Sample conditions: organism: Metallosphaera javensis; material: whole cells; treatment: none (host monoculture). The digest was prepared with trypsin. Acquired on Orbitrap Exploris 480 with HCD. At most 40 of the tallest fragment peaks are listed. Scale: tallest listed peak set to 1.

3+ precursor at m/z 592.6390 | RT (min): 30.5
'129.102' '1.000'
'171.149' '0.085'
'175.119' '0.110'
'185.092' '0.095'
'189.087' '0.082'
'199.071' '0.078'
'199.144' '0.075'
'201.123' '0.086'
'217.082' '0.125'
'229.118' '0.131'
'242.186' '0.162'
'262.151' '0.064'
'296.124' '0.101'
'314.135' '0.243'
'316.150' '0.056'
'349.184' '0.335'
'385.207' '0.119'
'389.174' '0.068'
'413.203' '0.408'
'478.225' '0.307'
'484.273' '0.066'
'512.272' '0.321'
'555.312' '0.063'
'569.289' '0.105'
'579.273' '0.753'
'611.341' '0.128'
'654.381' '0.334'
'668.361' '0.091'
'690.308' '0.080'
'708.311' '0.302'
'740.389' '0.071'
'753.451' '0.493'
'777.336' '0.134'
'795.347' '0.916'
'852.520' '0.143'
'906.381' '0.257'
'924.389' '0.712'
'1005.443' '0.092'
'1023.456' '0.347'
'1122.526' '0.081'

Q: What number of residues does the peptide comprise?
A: It contains 16 residues.

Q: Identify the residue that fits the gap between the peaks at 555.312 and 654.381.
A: The gap amounts to 99.069; the matching residue is valine (V) at residue mass 99.068.

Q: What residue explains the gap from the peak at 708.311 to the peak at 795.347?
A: Taking the difference yields 87.036, in agreement with serine (S), residue mass 87.032.

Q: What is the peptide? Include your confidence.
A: LKPSEVVVESETESSR
Reliability: secure, 99%

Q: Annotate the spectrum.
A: 171.149 int VV-CO, 175.119 y1, 185.092 int PS, 189.087 int SE-CO, 199.071 int SE-H2O, 199.144 int VV, 201.123 int EV-CO, 217.082 int SE, 229.118 int EV, 242.186 b2, 262.151 y2, 296.124 int PSE-H2O, 314.135 int PSE, 316.150 int SEV, 349.184 y3, 389.174 y7-H2O++, 413.203 int PSEV, 478.225 y4, 512.272 int PSEVV, 555.312 b5, 579.273 y5, 611.341 int PSEVVV, 654.381 b6, 690.308 y6-H2O, 708.311 y6, 753.451 b7, 777.336 y7-H2O, 795.347 y7, 852.520 b8, 906.381 y8-H2O, 924.389 y8, 1005.443 y9-H2O, 1023.456 y9, 1122.526 y10

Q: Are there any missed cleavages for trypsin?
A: No site was missed.